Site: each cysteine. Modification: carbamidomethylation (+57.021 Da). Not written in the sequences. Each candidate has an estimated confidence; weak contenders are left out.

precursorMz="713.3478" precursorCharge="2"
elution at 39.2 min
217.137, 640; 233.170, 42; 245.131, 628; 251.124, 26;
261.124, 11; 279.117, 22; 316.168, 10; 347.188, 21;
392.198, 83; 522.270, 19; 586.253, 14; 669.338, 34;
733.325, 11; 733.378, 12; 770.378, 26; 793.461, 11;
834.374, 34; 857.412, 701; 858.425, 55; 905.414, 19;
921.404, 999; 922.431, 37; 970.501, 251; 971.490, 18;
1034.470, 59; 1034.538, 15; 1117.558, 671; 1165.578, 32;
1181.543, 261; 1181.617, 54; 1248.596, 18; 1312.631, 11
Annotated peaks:
586.253 → y(4)
733.325 → y(5)
834.374 → y(6)
921.404 → y(7)
1034.470 → y(8)
1181.543 → y(9)
1312.631 → y(10)
245.131 → b(2)
392.198 → b(3)
669.338 → y(5)-CH4SO
770.378 → y(6)-CH4SO
857.412 → y(7)-CH4SO
970.501 → y(8)-CH4SO
1117.558 → y(9)-CH4SO
1248.596 → y(10)-CH4SO
217.137 → a(2)
279.117 → internal MF
858.425 → y(7)-CH4SO 13C
971.490 → y(8)-CH4SO 13C
Proposed sequence: IMFLSTFYTM[Oxidation]R
Assignment confidence: 99%
PTMs: oxidation on M10
Theoretical neutral mass: 1424.6832 Da
Precursor mass error: -1.5 ppm
Matched intensity: 94%
Cleavages seen: 7 of 10
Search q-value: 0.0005
Species: Corchorus olitorius
Stretches of unproven order: Y8-R11

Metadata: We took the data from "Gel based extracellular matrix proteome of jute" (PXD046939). Sample origin: Corchorus olitorius. The sample: strain: O-4; material: seedling. The protease here was trypsin. Run on TripleTOF 6600.